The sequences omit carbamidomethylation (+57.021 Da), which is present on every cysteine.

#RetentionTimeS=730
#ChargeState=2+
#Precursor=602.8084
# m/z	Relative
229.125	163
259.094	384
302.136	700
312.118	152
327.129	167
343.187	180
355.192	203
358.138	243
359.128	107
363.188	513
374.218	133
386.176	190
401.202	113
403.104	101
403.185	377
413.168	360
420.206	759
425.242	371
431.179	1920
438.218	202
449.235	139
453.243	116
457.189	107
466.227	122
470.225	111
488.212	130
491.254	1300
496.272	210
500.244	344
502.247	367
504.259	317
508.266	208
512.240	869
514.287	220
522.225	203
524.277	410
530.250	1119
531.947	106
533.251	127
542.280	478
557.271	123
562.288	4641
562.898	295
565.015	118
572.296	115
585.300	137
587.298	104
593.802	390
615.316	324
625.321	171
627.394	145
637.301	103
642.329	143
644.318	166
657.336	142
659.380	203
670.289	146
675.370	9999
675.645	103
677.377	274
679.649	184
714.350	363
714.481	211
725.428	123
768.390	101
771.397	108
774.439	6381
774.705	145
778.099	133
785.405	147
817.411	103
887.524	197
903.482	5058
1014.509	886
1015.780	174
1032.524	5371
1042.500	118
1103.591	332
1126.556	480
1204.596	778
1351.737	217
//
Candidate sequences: {"TAEEVIAAGSEK": 0.99}
Modified residues: none
Formula: C50H85N13O21
Bonds covered: 8 of 11
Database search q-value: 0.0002
Source protein: 60S acidic ribosomal protein P2 (AM587_10001221, W2LIJ2)
Organism: Phytophthora nicotianae
Neutral mass: 1203.602 Da
Stretches of unproven order: T1-A2, S10-K12
Fragment matches: y7 = 675.370, y8 = 774.439, y10 = 1032.524, y9 = 903.482, y6 = 562.288, b4 = 431.179, y5 = 491.254, b5 = 530.250, y10-H2O = 1014.509, b5-H2O = 512.240, y4 = 420.206, b3 = 302.136, y3 = 363.188, p-H2O(2+) = 593.802, internal EE = 259.094, y4-NH3 = 403.185, b4-H2O = 413.168, b6-H2O = 625.321, b8 = 785.405

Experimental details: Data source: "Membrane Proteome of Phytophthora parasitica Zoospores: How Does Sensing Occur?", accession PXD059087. The biological source of the sample is Phytophthora nicotianae. Conditions of this sample: material: zoospore flagella membrane fraction; time: zoospore stage; medium: V8 liquid medium, then 2% water agar for 7 days, zoospores released in water; extract: membrane-enriched (Mem-PER), SDS-PAGE gel band in-gel tryptic digest. Enzyme used for proteolysis: trypsin. Spectrometer: timsTOF Pro.